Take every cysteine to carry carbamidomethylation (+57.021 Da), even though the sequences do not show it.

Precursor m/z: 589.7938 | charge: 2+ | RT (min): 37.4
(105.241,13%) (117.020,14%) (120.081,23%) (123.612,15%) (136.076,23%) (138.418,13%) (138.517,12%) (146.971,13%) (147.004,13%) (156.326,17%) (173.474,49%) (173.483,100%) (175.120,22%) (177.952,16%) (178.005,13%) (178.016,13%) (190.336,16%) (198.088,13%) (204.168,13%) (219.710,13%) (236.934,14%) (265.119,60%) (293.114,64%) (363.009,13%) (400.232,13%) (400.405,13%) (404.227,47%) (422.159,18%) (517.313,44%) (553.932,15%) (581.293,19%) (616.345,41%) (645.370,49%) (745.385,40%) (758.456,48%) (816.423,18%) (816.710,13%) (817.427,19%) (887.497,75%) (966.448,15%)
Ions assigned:
ion	m/z
y1	175.120
y6	616.345
y7	745.385
y8	816.423
b2-18	198.088
F immonium	120.081
y8 13C	817.427
Proposed sequence: QSFAEGAALER, highly likely
Modifications: none | Formula: C50H79N15O18 | Theoretical neutral mass: 1177.5728 Da | Precursor mass error: +0.3 ppm | Backbone bonds with an ion: 4 of 10
Probably co-isolated: YEELQITAGR [z=2] - b2 293.114, y4 404.227, b3 422.159, y5 517.313, y6 645.370, y7 758.456, y8 887.497

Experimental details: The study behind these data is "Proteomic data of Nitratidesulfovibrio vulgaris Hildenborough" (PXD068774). The sample was obtained from Nitratidesulfovibrio vulgaris str. Hildenborough. The sample: strain: Hildenborough DSM 644; material: whole cell pellet; treatment: no sulfamethoxazole; dose: 0 µM; medium: hydrogen, acetate, sulfate; time: day 31, late stationary phase; extract: tryptic digest of crude extract. Digested with trypsin. Tandem mass spectra were obtained on Orbitrap Fusion by means of HCD fragmentation.